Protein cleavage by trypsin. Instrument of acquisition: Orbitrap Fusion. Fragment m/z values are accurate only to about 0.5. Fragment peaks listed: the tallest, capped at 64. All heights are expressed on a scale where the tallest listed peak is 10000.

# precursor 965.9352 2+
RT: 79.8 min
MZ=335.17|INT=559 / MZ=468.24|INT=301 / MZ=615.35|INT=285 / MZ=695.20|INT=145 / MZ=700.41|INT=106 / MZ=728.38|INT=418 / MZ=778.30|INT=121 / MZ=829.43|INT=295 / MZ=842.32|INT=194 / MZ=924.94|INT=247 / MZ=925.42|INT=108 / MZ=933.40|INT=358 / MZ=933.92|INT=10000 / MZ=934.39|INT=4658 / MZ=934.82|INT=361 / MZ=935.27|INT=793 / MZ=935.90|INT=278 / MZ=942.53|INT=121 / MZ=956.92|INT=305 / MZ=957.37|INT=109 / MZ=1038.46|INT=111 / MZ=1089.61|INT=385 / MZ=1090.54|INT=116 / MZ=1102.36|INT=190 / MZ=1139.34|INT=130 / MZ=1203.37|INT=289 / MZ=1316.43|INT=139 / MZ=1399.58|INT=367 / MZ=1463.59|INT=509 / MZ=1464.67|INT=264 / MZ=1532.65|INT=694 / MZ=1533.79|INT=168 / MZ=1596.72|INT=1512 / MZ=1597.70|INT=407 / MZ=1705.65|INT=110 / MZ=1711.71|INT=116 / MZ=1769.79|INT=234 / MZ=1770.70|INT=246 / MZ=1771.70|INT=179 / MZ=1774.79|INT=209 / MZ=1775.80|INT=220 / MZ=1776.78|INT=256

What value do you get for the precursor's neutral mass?
1929.856 Da, obtained as 2 × (m/z − 1.00728).

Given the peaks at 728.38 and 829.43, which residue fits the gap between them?
Taking the difference yields 101.05, in agreement with threonine (T), residue mass 101.05.

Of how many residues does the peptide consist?
It contains 13 residues.

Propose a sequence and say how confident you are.
  [TMTpro]-YFLTMEM[Oxidation]GSTDC[Carbamidomethyl]R | 99%

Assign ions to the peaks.
y2 at 335.17 | b1 at 468.24 | b2 at 615.35 | a3 at 700.41 | b3 at 728.38 | b4 at 829.43 | b5-18 at 942.53 | prec-18(2+) at 956.92 | b6 at 1089.61 | b6 iso1 at 1090.54 | y10 at 1203.37 | b11 at 1596.72 | b11 iso1 at 1597.70

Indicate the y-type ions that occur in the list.
y2 and y10.

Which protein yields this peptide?
Cystatin E/M (CST6, A0A5F8AIP9), residues 95 to 107; number of other genes with the same peptide: 1.